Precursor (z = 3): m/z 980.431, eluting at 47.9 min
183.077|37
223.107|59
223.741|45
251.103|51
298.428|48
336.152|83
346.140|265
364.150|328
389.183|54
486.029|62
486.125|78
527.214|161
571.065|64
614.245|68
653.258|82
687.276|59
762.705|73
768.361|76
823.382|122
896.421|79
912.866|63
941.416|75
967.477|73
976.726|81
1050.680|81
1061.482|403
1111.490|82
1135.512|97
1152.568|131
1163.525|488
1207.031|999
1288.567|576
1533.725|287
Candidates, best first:
#1 [Acetyl]-ASYYSGFLGC[Carbamidomethyl]EEPHFLESC[Carbamidomethyl]SLC[Carbamidomethyl]RK [probable, 90%]
Modified residues: acetylation on the N-terminus, carbamidomethylation on C10, carbamidomethylation on C19 and carbamidomethylation on C22
Formula: C128H187N33O41S3
Theoretical neutral mass: 2938.2724 Da
Explained intensity: 81%
Cleavages seen: 8 of 23
Protein: FCS-Like Zinc finger 3 (FLZ3, O80506)
Location: 2-25
Observed mass: 2938.271 Da
Assignments: 823.382 -> y6, 1152.568 -> y9 +LES, 1533.725 -> y12 +PHF, 896.421 -> y14^2 +EE, 1061.482 -> y17^2 +LGC[Carbamidomethyl], 1163.525 -> y19^2 +GF, 1207.031 -> y20^2 +S, 1288.567 -> y21^2 +Y, 364.150 -> b3 +[Acetyl]-ASY, 527.214 -> b4 +Y, 614.245 -> b5 +S, 1135.512 -> y9-NH3, 183.077 -> b2-H2O, 346.140 -> b3-H2O, 653.258 -> b6-H2O, 336.152 -> a3, 223.107 -> SY-CO internal, 251.103 -> SY internal

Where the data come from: The biological source of the sample is Arabidopsis thaliana. Protein digestion was performed with trypsin.